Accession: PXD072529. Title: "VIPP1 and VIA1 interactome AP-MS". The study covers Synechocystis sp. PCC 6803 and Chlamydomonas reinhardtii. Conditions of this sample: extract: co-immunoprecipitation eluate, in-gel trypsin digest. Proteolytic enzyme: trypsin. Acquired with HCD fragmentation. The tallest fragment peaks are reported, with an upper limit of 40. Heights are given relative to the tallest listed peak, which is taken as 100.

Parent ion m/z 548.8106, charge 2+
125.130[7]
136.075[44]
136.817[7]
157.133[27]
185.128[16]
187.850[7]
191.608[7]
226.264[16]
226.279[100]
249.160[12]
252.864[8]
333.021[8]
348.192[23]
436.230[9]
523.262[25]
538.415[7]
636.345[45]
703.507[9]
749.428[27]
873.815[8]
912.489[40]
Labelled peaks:
y_4: 436.230
y_5: 523.262
y_6: 636.345
y_7: 749.428
y_8: 912.489
b_2: 185.128
b_3: 348.192
a_2: 157.133
imm. Y: 136.075
Sequence: AIYLISGGFR
Est. probability: 99%
Chemical formula: C52H81N13O13
Calculated monoisotopic mass: 1095.6077 Da
Taxon: Chlamydomonas reinhardtii
Residues whose order the peaks leave open: A1-I2, G7-R10